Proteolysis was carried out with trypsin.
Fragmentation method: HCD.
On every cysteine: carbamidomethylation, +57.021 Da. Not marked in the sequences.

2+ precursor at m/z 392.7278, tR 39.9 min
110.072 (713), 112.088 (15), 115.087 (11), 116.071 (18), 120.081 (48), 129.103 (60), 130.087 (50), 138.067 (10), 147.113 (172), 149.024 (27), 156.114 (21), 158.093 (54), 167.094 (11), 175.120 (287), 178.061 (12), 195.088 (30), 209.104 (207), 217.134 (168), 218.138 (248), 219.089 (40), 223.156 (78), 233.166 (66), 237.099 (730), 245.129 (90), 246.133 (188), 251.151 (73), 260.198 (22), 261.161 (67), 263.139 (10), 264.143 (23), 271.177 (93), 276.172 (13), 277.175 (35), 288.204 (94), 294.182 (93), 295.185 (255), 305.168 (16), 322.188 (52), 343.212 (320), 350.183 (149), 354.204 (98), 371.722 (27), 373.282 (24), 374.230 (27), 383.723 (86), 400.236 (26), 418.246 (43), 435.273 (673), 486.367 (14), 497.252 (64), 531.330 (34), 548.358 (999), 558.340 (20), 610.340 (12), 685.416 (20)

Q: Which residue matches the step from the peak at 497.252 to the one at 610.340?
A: The residue matching the gap of 113.088 is leucine or isoleucine (L/I), residue mass 113.084.

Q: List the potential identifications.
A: (+42.01)-GHLFLR (prob. 98%)

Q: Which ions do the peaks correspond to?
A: immonium H (110.072) | immonium R-17 (112.088) | immonium F (120.081) | y1-17 (158.093) | y1 (175.120) | a2 (209.104) | b2-18 (219.089) | int(HL-28) (223.156) | int(LF-28) (233.166) | b2 (237.099) | int(HL) (251.151) | int(LF) (261.161) | y2-17 (271.177) | y2 (288.204) | a3 (322.188) | y5^2 (343.212) | b3 (350.183) | precursor-18^2 (383.723) | y3-17 (418.246) | y3 (435.273) | b4 (497.252) | y4-17 (531.330) | y4 (548.358) | b5 (610.340) | y5 (685.416)

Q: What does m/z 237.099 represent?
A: The annotation at m/z 237.099 is b2, which stands for the first 2 residues (GH), charge 1+.

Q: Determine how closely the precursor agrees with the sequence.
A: Error +2.4 ppm vs. calculated m/z 392.7269.